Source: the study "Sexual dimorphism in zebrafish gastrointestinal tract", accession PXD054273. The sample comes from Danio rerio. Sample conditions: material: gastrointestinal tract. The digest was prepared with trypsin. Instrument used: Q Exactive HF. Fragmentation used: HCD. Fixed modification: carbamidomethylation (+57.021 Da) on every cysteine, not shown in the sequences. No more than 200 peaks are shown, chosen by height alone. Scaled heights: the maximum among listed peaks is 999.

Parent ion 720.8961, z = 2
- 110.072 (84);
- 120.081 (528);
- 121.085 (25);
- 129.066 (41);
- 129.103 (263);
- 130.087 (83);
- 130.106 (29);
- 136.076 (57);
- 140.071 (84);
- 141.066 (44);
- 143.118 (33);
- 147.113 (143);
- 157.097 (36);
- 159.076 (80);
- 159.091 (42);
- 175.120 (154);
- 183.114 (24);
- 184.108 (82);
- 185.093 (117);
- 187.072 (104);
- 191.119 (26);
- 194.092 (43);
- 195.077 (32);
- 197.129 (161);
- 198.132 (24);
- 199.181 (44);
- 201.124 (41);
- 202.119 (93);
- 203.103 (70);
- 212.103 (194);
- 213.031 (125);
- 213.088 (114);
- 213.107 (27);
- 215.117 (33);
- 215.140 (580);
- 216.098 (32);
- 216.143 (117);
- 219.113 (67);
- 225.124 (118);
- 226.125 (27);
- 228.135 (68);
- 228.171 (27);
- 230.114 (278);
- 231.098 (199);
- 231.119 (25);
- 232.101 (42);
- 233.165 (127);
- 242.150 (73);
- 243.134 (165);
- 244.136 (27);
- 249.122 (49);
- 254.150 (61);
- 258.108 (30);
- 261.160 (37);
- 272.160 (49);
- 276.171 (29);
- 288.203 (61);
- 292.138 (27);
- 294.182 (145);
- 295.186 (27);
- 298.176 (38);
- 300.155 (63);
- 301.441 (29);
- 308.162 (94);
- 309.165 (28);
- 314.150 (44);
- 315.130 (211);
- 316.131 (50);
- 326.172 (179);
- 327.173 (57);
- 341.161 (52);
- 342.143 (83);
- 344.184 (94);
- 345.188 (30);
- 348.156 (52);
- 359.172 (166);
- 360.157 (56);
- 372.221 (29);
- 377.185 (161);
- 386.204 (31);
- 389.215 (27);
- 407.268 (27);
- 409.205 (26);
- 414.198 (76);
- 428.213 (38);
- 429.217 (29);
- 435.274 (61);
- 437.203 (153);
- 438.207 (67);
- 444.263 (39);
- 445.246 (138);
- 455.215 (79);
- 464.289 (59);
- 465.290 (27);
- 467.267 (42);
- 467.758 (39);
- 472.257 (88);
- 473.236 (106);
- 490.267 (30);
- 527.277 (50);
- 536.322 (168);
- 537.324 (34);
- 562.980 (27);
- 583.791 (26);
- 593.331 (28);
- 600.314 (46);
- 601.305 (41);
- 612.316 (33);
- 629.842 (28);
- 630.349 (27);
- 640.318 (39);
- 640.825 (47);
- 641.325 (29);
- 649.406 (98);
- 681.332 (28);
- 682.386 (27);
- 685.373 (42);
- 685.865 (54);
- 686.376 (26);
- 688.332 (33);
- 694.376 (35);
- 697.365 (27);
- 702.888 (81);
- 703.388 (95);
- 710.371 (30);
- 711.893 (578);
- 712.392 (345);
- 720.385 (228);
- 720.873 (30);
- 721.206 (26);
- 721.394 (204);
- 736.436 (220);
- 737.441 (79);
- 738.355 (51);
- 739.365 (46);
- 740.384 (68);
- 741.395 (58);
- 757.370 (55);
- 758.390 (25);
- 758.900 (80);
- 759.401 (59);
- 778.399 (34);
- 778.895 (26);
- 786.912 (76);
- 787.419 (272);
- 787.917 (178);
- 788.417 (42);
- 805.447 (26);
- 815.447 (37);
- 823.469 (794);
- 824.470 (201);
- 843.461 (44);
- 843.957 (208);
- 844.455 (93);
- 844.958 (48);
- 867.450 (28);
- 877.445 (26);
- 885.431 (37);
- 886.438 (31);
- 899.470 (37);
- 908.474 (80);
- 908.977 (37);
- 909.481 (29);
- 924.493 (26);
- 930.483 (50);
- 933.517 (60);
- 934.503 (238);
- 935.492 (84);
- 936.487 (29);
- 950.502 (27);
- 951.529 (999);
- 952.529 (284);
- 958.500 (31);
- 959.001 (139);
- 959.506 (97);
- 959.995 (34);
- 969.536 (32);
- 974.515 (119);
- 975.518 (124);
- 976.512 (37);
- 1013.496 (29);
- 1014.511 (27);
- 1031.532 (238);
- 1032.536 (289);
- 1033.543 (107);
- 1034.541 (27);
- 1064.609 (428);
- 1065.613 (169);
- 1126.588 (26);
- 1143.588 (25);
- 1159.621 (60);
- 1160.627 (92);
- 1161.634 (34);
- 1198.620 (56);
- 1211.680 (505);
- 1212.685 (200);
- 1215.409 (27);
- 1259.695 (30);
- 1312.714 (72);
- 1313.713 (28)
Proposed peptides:
1. QTFIQSSITFLR, 99%
Mods: none | Calculated monoisotopic mass: 1439.7773 Da | Mass error: +0.3 ppm | Explained intensity: 48% | Residues whose order the peaks leave open: none
Ions assigned: 951.529 y8, 823.469 y7, 215.140 internal IT, 711.893 p-H2O^2, 120.081 F immonium, 1211.680 y10, 1064.609 y9, 712.392 p-H2O^2+i, 952.529 y8+i, 230.114 b2, 934.503 y8-NH3, 736.436 y6, 824.470 y7+i, 1212.685 y10+i, 212.103 b2-H2O, 1065.613 y9+i, 536.322 y4, 359.172 b3-H2O, 377.185 b3, 197.129 internal IT-H2O, 175.120 y1, 233.165 internal FI-CO, 216.143 internal IT+i, 213.088 b2-NH3, 473.236 b4-NH3, 649.406 y5, 202.119 a2, 472.257 b4-H2O, 737.441 y6+i, 242.150 internal IQ, 1312.714 y11, 435.274 y3, 288.203 y2, 933.517 y8-H2O, 360.157 b3-NH3, 249.122 internal TF, 600.314 b5-H2O, 467.267 y8-H2O^2, 601.305 b5-NH3, 201.124 internal SI, 467.758 y8-NH3^2, 261.160 internal FI, 537.324 y4+i, 688.332 b6-NH3, 216.098 internal QS, 490.267 b4, 1313.713 y11+i, 213.107 b2-H2O+i, 805.447 y7-H2O, 121.085 F immonium+i, 231.119 b2+i, 198.132 internal IT-H2O+i, 183.114 internal SI-H2O